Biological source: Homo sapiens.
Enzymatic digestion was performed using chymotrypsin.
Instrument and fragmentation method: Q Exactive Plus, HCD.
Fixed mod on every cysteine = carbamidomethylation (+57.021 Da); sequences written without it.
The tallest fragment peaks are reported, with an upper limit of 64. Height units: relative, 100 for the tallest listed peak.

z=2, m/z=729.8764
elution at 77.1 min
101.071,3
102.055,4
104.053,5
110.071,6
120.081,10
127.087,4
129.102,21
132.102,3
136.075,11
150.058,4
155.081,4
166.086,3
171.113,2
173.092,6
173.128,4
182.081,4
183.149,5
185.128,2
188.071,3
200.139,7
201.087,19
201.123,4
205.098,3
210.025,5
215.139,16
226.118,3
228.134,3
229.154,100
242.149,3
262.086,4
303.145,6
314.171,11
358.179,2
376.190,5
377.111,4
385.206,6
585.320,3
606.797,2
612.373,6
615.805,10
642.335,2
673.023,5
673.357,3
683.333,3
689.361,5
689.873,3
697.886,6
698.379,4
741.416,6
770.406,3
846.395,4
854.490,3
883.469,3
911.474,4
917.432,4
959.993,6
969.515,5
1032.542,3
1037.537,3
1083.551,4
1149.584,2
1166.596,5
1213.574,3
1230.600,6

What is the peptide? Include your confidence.
- AEIAKVELDNM[Oxidation]PL, secure

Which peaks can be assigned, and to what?
102.055  immonium E
104.053  immonium M
132.102  y1
173.092  a2
185.128  IA internal
200.139  AK internal
201.087  b2
229.154  y2
262.086  NM[Oxidation] internal
314.171  b3
358.179  y3-H2O
376.190  y3
377.111  DNM[Oxidation] internal
385.206  b4
606.797  b11-H2O^2
612.373  b6
615.805  b11^2
741.416  b7
854.490  b8
969.515  b9
1083.551  b10
1166.596  b11-CH4SO
1213.574  b11-NH3
1230.600  b11